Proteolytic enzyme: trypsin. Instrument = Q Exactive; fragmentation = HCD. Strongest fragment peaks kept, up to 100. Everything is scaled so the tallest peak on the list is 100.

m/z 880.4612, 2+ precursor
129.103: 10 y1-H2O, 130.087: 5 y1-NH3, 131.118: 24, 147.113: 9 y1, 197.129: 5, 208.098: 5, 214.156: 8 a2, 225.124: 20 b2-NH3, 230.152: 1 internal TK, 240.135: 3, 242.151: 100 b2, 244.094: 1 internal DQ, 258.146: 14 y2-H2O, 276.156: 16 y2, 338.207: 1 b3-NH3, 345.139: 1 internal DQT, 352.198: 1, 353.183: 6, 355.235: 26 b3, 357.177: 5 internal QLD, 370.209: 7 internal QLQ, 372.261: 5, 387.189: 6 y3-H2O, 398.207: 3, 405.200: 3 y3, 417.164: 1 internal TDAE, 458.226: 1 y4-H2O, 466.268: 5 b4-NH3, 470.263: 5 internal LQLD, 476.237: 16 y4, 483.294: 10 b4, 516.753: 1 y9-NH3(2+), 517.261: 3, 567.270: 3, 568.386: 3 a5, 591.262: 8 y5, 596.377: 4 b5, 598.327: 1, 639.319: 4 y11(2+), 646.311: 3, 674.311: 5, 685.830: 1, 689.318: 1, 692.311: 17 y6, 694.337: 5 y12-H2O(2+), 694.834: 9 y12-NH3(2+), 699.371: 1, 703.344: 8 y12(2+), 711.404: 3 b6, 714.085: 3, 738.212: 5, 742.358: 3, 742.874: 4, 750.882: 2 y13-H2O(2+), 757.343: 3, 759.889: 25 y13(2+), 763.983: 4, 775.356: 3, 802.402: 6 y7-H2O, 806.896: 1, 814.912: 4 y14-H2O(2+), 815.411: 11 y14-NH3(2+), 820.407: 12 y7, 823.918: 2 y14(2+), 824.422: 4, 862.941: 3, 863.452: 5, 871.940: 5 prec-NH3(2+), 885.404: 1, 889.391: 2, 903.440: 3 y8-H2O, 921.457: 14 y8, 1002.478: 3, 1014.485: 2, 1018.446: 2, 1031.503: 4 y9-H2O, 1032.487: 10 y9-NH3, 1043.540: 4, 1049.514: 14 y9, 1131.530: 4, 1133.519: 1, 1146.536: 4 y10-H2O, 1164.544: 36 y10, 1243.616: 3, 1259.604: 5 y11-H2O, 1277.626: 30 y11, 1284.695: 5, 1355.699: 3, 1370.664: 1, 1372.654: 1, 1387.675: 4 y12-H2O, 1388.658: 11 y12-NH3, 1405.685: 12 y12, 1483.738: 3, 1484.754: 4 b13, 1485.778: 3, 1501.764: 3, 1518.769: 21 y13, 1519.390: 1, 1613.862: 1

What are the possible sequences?
LQLQLDQTKTDAEEK
Match probability: 99%
Next best: n/a

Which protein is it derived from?
PH domain-containing protein DDB_G0275795 (DDB_G0275795, Q1ZXL0), residues 518 to 532.